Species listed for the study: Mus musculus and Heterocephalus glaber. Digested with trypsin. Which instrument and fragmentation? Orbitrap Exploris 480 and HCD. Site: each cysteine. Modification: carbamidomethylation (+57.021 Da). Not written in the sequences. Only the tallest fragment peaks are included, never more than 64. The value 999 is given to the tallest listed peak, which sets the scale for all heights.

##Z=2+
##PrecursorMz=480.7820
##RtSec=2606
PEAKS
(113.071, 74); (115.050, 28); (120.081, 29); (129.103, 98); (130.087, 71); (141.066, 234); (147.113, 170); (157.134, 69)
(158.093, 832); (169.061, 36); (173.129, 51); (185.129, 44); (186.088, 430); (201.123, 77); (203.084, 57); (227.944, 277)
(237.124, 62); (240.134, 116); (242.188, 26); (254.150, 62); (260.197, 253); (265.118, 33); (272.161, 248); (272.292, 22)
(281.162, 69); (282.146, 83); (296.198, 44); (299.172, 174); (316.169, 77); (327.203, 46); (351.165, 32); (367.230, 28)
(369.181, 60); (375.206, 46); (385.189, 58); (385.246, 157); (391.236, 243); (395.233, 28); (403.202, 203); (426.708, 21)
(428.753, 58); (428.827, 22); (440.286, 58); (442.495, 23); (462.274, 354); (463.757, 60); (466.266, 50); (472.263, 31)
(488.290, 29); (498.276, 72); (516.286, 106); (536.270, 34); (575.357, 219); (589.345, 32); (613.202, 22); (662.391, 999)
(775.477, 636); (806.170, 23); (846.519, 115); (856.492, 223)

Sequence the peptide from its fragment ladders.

Neutral precursor mass: 959.549 Da, from m/z 480.7820 at charge 2+.

From a start of water plus a proton (19.018), the y ions read from the C-terminal end:
y1 147.113: +128.095 = K
y2 260.197: +113.084 = L/I
y3 391.236: +131.039 = M
y4 462.274: +71.038 = A
y5 575.357: +113.083 = L/I
y6 662.391: +87.034 = S
y7 775.477: +113.086 = L/I
y8 846.519: +71.042 = A
Intact peptide (MH+) less the final y ion: 114.04 = N

From a start of one proton (1.007), the b ions read from the N-terminal end:
b2 186.088: +185.081 = perhaps A + N, or G + Q (order unknown)
b3 299.172: +113.084 = L/I

For the matched peptide, NALSLAMLK, the calculated mass is 959.547 Da. The masses do not tell L from I, so that choice is not read from the ladders.

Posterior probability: 0.99
Fragment assignments:
y1-H2O+ 129.103
y1-NH3+ 130.087
y1+ 147.113
internal-AL-CO 157.134
a2+ 158.093
b2-NH3+ 169.061
internal-LS-CO 173.129
internal-AL 185.129
b2+ 186.088
internal-LS 201.123
internal-AM 203.084
y2-H2O+ 242.188
internal-ALS-H2O 254.150
y2+ 260.197
internal-ALS 272.161
b3-H2O+ 281.162
b3-NH3+ 282.146
b3+ 299.172
internal-LAM 316.169
b4-NH3+ 369.181
internal-ALSL 385.246
y3+ 391.236
internal-SLAM 403.202
y4+ 462.274
parent-NH3++ 472.263
y5+ 575.357
y6+ 662.391
y7+ 775.477
y8+ 846.519